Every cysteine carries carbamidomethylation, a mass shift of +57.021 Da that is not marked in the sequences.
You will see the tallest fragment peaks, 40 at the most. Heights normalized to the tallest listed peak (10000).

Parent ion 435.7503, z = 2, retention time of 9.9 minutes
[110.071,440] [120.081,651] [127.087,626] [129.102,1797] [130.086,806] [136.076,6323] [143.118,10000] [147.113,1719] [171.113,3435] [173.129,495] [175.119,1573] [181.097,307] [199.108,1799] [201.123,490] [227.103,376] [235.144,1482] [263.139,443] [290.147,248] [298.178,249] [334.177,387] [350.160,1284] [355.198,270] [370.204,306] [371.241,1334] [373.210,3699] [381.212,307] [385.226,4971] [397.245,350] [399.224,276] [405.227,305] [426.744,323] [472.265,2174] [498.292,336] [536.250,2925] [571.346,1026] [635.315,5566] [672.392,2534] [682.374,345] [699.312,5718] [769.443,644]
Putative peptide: TPTVVPEK
Assignment confidence: almost certain
Not ruled out: none in contention
Modified residues: none | Molecular formula: C39H67N9O13 | Error: +0.2 ppm | Matched intensity: 36% | Neutral mass: 869.486 Da
Labelled peaks:
385.226  y7²⁺
373.210  y3
171.113  a2
672.392  y6
199.108  b2
129.102  y1-H2O
147.113  y1
571.346  y5
130.086  y1-NH3
769.443  y7
397.245  internal PTVV
498.292  b5
426.744  precursor-H2O²⁺
181.097  b2-H2O
381.212  b4-H2O
399.224  b4
355.198  y3-H2O
298.178  internal PTV

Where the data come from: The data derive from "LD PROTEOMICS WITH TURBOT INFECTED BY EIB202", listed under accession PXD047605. The sample is from Scophthalmus maximus. Conditions of this sample: material: liver lipid droplets; time: 48 hours post-injection; treatment: PBS injection (control). The protease here was trypsin. Fragmentation: HCD; instrument: Q Exactive HF.